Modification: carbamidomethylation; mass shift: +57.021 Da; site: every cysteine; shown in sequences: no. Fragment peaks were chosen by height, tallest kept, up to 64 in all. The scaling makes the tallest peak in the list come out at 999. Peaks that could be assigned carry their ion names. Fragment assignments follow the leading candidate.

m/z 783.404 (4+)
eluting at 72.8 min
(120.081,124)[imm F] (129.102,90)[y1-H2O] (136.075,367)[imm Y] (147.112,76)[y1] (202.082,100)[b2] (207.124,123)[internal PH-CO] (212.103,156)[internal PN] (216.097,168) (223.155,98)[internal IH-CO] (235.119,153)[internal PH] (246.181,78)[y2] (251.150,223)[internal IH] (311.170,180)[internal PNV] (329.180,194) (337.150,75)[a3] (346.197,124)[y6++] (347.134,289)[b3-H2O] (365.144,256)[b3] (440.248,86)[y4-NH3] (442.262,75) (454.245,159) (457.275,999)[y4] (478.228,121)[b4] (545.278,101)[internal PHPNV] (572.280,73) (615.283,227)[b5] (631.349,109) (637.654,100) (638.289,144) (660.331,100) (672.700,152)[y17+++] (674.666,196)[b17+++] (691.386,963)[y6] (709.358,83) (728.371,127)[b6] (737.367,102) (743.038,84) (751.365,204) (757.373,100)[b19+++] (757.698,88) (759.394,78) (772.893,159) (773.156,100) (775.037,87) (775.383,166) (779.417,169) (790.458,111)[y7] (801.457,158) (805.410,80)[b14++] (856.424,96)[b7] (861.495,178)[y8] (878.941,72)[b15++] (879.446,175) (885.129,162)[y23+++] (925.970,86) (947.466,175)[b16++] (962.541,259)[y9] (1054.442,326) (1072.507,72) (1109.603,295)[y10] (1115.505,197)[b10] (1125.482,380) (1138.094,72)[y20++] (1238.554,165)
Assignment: (+43.01)-ASYIHLQGSDLRPQFHQFTAVPHPNVK
Certainty: almost certain
Mods: carbamylation on the N-terminus | Share of listed intensity explained: 66% | Backbone bonds with an ion: 18 of 26 | Protein match: Serine/threonine-protein phosphatase 5 (PPP5C, P53041) | Location: 459-485 | Residues the ladder does not order: A1-S2, G8-D10, L11-Q14, P22-H23, P24-N25

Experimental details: The sample originates from Homo sapiens. Recorded for this sample: run type: fraction series; strain: HEK293; material: cells; dose: 1 mg peptide; fraction: 06. The protease here was trypsin. The fragmentation method was HCD.